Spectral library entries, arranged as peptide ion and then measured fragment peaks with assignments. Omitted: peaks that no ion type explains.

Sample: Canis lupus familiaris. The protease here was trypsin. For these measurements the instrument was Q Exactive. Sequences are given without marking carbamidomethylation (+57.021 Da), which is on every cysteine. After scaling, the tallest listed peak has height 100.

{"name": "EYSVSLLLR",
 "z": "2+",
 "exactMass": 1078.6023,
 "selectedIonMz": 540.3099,
 "productMz": [102.056, 136.076, 158.092, 159.113, 173.129, 175.119, 187.108, 201.124, 227.176, 265.119, 271.176, 275.102, 288.203, 314.208, 362.135, 401.287, 514.371, 601.404, 700.472, 787.504],
 "I": [7, 61, 6, 26, 12, 36, 6, 10, 7, 64, 12, 14, 14, 8, 16, 13, 18, 100, 22, 61],
 "ion": ["a1+", "immonium Y", "y1-NH3+", "SV-CO internal", "SL-CO internal", "y1+", "SV internal", "SL internal", "LL internal", "a2+", "y2-NH3+", "b2-H2O+", "y2+", "SLL internal", "b3-H2O+", "y3+", "y4+", "y5+", "y6+", "y7+"]}
Estimated confidence: 0.99